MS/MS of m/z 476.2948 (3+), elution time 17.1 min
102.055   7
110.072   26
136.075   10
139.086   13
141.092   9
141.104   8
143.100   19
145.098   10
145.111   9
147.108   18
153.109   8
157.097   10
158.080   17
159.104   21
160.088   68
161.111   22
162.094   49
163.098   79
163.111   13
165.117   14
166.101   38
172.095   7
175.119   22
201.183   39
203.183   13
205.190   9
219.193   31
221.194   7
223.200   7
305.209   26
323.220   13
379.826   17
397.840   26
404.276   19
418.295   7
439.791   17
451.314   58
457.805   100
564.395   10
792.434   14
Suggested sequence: [+304.2054]-VTATDALK[+304.2054]
Confidence: highly likely, 90%
Molecular formula: C49[13C]14H111N15[15N]2O19
Monoisotopic mass: 1425.8653 Da
Precursor error: -1.9 ppm
Share of listed intensity explained: 11%
Backbone bonds with an ion: 4 of 7
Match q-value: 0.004
Neutral mass: 1425.863 Da
Stretches of unproven order: T2-D5
Assignments: 451.314: y1, 404.276: b1, 792.434: b5, 564.395: y2

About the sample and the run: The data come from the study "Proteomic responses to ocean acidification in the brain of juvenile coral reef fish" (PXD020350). Organism of origin: Acanthochromis polyacanthus. Experimental condition: material: whole brain; time: juvenile, 5 weeks old; extract: protein, tryptic peptides, SCX fractionated; mixed channels: control and elevated CO2 (short-term, long-term, inter-generational) for sensitive and tolerant parental phenotypes. Digested with trypsin. Acquisition was done on Q Exactive HF.